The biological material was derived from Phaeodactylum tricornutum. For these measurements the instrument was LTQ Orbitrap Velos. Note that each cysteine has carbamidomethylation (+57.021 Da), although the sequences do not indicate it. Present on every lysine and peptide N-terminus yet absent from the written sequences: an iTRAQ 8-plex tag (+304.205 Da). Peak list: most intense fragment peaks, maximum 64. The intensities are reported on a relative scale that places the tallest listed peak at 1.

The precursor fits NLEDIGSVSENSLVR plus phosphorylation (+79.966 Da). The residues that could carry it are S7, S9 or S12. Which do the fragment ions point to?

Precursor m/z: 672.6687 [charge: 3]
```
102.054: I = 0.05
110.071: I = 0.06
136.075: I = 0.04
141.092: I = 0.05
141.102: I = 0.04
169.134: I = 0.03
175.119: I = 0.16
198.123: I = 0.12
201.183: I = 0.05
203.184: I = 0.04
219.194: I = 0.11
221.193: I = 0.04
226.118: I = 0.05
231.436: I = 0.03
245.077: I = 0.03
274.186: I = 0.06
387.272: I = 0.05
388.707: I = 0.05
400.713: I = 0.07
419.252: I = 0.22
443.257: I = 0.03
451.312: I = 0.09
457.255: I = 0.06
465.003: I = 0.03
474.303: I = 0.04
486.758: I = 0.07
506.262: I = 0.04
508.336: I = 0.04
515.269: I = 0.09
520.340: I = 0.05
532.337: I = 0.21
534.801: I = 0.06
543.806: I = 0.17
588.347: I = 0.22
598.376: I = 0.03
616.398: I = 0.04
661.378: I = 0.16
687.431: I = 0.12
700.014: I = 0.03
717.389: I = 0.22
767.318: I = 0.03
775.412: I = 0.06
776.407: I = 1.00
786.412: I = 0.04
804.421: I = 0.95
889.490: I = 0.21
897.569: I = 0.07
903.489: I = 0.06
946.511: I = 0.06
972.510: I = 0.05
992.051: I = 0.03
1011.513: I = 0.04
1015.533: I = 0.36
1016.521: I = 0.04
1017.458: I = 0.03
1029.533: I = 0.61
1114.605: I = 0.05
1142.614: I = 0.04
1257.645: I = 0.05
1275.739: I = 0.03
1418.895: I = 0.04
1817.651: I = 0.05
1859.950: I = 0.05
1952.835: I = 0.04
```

When tested against y7 at 804.421 and y8 at 903.489, the placement at S7 holds and the placement at S9 does not. It is S7, and not S12, that fits y5 at 588.347, y6 at 717.389 and y7 at 804.421. Site assignment: S7 (NLEDIGS[Phospho]VSENSLVR).

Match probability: 0.99
Peak assignments:
776.407: b4
804.421: y7
1029.533: y10-H3PO4
1015.533: b7-H3PO4
717.389: y6
419.252: b1
588.347: y5
532.337: b2
889.490: b5
661.378: b3
175.119: y1
515.269: y10-H3PO4++
486.758: y9-H3PO4++
946.511: b6
903.489: y8
274.186: y2
1257.645: y12-H3PO4
972.510: y9-H3PO4
102.054: immonium E
387.272: y3
1114.605: b8-H3PO4
1142.614: y11-H3PO4
474.303: y4
786.412: y7-H2O
1016.521: b7-H3PO4 isotope
245.077: ED internal